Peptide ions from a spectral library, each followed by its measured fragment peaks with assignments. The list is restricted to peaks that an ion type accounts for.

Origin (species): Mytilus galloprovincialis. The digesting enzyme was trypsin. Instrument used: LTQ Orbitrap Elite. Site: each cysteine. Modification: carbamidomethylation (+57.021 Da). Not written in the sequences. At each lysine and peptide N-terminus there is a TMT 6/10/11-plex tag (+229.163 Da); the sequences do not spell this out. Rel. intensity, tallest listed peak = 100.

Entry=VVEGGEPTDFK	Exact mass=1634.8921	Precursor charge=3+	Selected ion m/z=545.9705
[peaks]
230.170;100% intact tag
376.275;64% y1
120.081;38% imm. F
329.238;31% b1
671.384;31% b5
523.343;29% y2
772.436;26% a6
428.306;25% b2
102.055;24% imm. E
638.369;19% y3
614.369;19% b4
800.431;18% b6
301.244;13% a1
739.417;8% y4
Posterior probability: 99%

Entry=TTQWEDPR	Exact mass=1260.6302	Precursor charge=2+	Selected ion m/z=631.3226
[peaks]
272.171;100% y2
175.119;42% y1
230.170;39% intact tag
255.145;17% y2-NH3
560.323;11% b3
331.218;9% b1
432.265;8% b2
303.222;7% a1
990.470;6% b6
532.329;6% a3
254.161;4% y2-H2O
718.407;4% a4
159.092;3% imm. W
746.401;3% b4
404.270;2% a2
112.087;2% imm. R-NH3
875.439;2% b5
542.311;2% b3-H2O
414.254;2% b2-H2O
Posterior probability: 99%

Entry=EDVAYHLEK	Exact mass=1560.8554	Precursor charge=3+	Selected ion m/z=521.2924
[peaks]
110.071;100% imm. H
644.345;95% b4
474.239;68% b2
573.308;54% b3
505.319;48% y2
618.402;48% y3
807.408;42% b5
136.076;39% imm. Y
230.170;25% intact tag
779.414;24% a5
376.276;24% y1
616.351;13% a4
755.463;11% y4
545.313;11% a3
223.155;9% int. HL-CO
251.150;7% int. HL
359.213;6% b1
301.130;4% int. YH
487.307;3% y2-H2O
378.235;2% y4++
944.460;2% b6
273.135;2% int. YH-CO
331.218;1% a1
916.470;1% a6
918.527;1% y5
Posterior probability: 99%